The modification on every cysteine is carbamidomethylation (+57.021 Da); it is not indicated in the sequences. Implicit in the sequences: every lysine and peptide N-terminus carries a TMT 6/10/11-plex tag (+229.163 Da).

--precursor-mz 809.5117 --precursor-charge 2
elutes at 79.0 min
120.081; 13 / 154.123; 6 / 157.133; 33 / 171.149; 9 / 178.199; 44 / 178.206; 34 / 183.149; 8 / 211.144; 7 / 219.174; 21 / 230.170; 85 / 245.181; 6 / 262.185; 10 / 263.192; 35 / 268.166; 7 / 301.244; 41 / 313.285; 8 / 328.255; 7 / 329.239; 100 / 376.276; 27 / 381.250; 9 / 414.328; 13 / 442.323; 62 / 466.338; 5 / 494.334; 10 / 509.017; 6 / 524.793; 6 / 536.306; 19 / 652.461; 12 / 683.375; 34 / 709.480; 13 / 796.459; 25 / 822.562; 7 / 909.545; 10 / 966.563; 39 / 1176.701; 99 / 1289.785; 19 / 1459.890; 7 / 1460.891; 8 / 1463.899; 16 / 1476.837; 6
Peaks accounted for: imm(F) 120.081, internal-IP-CO 183.149, internal-IP 211.144, cleaved tag 230.170, internal-PIG 268.166, a1 301.244, b1 329.239, y1 376.276, internal-IPIG 381.250, a2 414.328, b2 442.323, internal-PIGLL 494.334, y2 536.306, b4 652.461, y3 683.375, b5 709.480, y4 796.459, b6 822.562, y5 909.545, y6 966.563, y8 1176.701, y9 1289.785
Peptide candidates:
1. VIPIGLLFCK (prob. 99%)
Mods: only the fixed ones
Elemental formula: C72[13C]8H134N14[15N]2O16S
Calculated mass: 1617.0094 Da
Precursor mass error: -0.3 ppm
Bond coverage: 8 of 9
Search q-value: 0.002

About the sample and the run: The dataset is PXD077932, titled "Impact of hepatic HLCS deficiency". Derived from Mus musculus. Experimental condition: run type: fraction series; material: liver; genotype: Hlcs floxed; time: 24 h fasted; tmt mix: eGFP-injected control and iCre-injected Hlcs liver knockout; fraction: 23. Protease used: trypsin. Acquisition details: instrument Orbitrap Fusion Lumos, fragmentation HCD.